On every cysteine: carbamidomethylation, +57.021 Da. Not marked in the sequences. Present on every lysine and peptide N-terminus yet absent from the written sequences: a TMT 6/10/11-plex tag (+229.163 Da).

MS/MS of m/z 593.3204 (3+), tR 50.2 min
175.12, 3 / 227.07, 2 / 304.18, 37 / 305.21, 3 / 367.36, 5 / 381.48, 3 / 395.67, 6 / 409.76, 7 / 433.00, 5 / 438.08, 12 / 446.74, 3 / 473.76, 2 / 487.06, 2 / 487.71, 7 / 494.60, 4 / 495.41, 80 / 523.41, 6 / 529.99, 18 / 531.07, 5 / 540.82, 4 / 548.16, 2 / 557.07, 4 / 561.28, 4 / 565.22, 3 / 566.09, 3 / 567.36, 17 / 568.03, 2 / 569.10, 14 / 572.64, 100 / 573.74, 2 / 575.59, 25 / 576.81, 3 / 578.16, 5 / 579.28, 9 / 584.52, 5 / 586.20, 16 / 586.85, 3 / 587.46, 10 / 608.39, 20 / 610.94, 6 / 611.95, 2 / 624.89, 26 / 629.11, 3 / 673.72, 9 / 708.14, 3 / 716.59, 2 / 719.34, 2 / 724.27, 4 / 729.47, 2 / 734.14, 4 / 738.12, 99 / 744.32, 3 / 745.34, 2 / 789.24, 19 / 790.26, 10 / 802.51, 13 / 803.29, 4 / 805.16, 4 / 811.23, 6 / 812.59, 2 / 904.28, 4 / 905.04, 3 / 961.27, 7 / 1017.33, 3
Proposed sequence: RYLVLDCVPEER
Confidence: confident, 99%
Modifications: only the fixed ones; Formula: C75[13C]4H129N20[15N]O23S; Precursor error: -0.1 ppm; Intensity explained: 54%; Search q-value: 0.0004; Source protein: Transcription elongation regulator 1 (Tcerg1, Q8CGF7); Protein positions: 1058-1069; Taxon: Mus musculus; Stretches of unproven order: R1-V4
Explained peaks: 738.12 = b_10(2+), 495.41 = b_6(2+), 304.18 = y_2, 624.89 = b_8(2+), 575.59 = b_7(2+), 789.24 = y_6, 529.99 = y_4, 802.51 = b_11(2+), 438.08 = b_5(2+), 587.46 = p-H2O(3+), 790.26 = y_6 13C, 673.72 = b_9(2+), 433.00 = y_3, 531.07 = y_4 13C, 904.28 = y_7, 175.12 = y_1, 629.11 = y_5, 1017.33 = y_8

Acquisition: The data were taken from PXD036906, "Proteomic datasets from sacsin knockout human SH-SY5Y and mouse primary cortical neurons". In terms of species, the sample is from Mus musculus. Proteolysis: trypsin. Frag. method: CID. MS2 resolution: low (0.5 m/z tolerance).